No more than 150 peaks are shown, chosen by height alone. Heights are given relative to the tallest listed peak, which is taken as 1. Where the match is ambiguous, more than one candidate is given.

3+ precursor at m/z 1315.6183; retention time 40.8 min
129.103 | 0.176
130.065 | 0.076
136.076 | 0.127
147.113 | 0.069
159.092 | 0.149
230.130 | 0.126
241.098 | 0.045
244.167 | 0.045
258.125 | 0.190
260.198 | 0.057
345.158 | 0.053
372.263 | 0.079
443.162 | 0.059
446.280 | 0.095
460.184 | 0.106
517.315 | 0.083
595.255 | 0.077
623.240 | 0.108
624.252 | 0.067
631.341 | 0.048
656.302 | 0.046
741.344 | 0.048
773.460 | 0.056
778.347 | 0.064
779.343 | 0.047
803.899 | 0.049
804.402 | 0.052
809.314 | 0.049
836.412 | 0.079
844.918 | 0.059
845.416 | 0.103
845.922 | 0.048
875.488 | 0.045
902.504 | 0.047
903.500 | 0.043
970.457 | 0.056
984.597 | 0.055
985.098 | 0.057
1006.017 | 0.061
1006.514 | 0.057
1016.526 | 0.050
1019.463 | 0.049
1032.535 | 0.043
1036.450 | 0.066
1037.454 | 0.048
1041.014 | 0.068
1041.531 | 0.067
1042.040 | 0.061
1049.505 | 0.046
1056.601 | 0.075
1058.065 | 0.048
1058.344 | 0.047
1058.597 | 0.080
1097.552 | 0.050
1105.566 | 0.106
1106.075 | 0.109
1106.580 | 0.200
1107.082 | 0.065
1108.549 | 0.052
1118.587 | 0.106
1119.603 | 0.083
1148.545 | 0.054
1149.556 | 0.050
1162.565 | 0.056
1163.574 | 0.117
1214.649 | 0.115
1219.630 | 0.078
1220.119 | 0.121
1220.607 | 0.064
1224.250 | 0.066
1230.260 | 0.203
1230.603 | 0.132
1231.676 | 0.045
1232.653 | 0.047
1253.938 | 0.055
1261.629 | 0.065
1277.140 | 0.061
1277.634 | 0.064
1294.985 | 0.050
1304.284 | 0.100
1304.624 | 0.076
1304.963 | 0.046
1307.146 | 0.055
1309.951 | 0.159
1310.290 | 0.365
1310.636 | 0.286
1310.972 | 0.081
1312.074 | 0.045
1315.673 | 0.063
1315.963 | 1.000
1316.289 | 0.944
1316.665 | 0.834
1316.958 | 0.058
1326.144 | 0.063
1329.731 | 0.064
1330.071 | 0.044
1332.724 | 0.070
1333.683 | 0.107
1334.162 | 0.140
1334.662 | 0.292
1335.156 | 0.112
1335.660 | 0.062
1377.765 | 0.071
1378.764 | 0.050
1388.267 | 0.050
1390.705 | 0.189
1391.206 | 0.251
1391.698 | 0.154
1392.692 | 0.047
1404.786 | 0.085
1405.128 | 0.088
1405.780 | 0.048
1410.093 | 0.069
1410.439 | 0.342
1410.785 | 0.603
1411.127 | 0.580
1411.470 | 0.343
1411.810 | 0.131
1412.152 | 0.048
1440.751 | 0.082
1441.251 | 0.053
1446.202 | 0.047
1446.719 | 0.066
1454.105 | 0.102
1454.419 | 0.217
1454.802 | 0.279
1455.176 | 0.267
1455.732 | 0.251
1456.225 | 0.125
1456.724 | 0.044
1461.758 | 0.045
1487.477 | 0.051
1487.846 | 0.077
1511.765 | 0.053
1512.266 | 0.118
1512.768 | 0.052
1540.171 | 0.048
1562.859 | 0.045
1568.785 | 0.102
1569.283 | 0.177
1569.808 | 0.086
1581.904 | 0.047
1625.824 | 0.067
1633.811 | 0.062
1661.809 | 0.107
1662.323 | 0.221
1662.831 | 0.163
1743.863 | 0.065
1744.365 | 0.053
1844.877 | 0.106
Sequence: WASDYGENLEINDLDQAKEQ[Deamidated]YETLSEEQKAWLK (prob. 75%); alternatively WASDYGENLEINDLDQ[Deamidated]AKEQYETLSEEQKAWLK (prob. 5%)
Observed mass: 3943.833 Da
Fragment ions (best match): precursor-NH3(3+) M+1 = 1310.290 | y22(2+) M+1 = 1334.662 | y23(2+) M+1 = 1391.206 | y28(2+) M+1 = 1662.323 | y18(2+) M+2 = 1106.580 | b2 = 258.125 | y23(2+) = 1390.705 | y26(2+) M+1 = 1569.283 | y1-H2O = 129.103 | y28(2+) M+2 = 1662.831 | precursor-NH3(3+) = 1309.951 | y23(2+) M+2 = 1391.698 | imm W = 159.092 | y22(2+) = 1334.162 | imm Y = 136.076 | a2 = 230.130 | y25(2+) M+1 = 1512.266 | y10-NH3 = 1214.649 | y22(2+) M+2 = 1335.156 | y18(2+) M+1 = 1106.075 | b5 = 623.240 | y28(2+) = 1661.809 | y9 = 1118.587 | b4 = 460.184 | y18(2+) = 1105.566 | y26(2+) = 1568.785 | y3 = 446.280 | y4 = 517.315 | y20(2+) = 1219.630 | a5 = 595.255 | y11 = 1332.724 | y1 = 147.113 | y17(2+) = 1041.531 | b9 = 1036.450 | y18(2+) M+3 = 1107.082 | y21(2+) M+1 = 1277.634 | y22(2+) M+3 = 1335.660 | y21(2+) = 1277.140 | y17(2+) M+1 = 1042.040 | y16(2+) = 1006.017 | y2 = 260.198 | y16(2+) M+1 = 1006.514 | y6 = 773.460 | y25(2+) = 1511.765 | b3 = 345.158 | y25(2+) M+2 = 1512.768 | y13-H2O(2+) M+1 = 804.402 | y13-H2O(2+) = 803.899 | b7 = 809.314 | b9 M+1 = 1037.454 | y7 = 902.504 | y24-H2O(2+) = 1446.202 | y12 = 1461.758 | y10 = 1231.676 | y17-H2O(2+) = 1032.535 | y7 M+1 = 903.500

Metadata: Organisms in this study: Nitratidesulfovibrio vulgaris str. Hildenborough and Methanococcus maripaludis S2. Recorded for this sample: treatment: monoculture; material: whole cells; medium: CCMA medium, anaerobic, 37 °C; time: stationary phase. Proteolysis: trypsin. Recorded with HCD fragmentation (instrument: Orbitrap Exploris 480).